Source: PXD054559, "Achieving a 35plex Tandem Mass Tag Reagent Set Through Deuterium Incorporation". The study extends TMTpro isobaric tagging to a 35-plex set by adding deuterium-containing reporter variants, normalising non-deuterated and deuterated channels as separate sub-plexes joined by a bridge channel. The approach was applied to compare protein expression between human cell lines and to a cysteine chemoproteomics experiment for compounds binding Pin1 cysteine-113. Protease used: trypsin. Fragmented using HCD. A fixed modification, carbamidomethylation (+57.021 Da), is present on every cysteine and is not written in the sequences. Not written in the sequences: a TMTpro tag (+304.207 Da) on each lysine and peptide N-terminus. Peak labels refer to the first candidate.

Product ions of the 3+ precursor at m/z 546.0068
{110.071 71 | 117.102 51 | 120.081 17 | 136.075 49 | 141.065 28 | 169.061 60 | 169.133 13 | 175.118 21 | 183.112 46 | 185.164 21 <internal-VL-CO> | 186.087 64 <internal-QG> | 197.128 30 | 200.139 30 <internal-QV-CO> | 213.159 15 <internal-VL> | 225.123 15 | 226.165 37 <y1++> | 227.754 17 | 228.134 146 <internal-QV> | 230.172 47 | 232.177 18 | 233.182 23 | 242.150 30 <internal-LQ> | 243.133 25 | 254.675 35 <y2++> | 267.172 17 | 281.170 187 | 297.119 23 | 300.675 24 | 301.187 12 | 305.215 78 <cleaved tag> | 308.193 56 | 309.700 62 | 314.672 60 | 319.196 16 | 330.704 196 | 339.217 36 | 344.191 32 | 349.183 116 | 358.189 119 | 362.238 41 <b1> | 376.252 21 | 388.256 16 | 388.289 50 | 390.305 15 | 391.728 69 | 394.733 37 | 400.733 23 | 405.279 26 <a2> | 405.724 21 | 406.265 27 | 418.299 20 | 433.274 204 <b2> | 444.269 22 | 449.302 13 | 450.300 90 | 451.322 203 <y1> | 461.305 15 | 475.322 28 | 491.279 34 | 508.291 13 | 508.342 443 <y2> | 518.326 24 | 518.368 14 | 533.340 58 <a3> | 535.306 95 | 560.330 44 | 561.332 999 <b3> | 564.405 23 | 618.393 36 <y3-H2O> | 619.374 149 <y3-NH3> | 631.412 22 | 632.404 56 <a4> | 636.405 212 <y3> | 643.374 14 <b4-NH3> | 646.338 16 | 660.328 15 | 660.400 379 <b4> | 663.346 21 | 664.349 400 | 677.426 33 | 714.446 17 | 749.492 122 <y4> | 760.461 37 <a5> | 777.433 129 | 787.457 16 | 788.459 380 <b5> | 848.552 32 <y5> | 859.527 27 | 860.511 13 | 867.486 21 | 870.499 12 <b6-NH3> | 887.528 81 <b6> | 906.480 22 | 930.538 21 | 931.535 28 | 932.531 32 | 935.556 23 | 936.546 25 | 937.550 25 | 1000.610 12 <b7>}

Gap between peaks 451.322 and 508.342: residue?
The two peaks differ by 57.020; this matches glycine (G), residue mass 57.021.

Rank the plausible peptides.
GAQVQVLQGK
Confidence: 99%

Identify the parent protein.
Supervillin (SVIL, O95425), residues 1841 to 1850.

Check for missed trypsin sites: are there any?
Zero.

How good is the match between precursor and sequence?
The theoretical value, m/z 546.0061, yields a relative error of +1.3 ppm.